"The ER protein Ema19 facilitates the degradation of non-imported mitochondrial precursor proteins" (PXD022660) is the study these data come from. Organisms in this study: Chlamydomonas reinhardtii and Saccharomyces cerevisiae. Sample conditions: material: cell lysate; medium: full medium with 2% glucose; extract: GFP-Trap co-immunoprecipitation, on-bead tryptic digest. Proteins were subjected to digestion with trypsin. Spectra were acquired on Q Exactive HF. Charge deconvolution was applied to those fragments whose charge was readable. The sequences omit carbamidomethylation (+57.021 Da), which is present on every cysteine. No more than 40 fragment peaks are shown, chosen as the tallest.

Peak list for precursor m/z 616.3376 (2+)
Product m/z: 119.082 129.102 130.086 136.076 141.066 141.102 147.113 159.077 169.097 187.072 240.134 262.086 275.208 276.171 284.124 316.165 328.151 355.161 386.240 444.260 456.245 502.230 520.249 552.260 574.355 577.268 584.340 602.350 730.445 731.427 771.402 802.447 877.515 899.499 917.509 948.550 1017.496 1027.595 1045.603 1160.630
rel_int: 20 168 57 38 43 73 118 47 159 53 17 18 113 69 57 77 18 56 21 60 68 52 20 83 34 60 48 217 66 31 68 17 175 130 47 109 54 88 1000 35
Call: ADPAFKPTEKK
Match confidence: confident
Monoisotopic mass: 1230.6608 Da | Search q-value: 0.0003 | Source protein: Large ribosomal subunit protein uL18 (RPL5, P26321) | Taxon: Saccharomyces cerevisiae | Neutral mass: 1230.661 Da | Order not fixed by the main ion series: P7-E9
Peak assignments: 129.102 y1-H2O; 130.086 y1-NH3; 141.102 internal-PA-CO; 147.113 y1; 159.077 a2; 169.097 internal-PA; 187.072 b2; 275.208 y2; 276.171 internal-FK; 284.124 b3; 316.165 internal-PAF; 328.151 internal-PTE; 355.161 b4; 386.240 y3-H2O; 444.260 internal-PAFK; 456.245 internal-KPTE; 502.230 b5; 584.340 y5-H2O; 602.350 y5; 730.445 y6; 877.515 y7; 948.550 y8; 1027.595 y9-H2O; 1045.603 y9; 1160.630 y10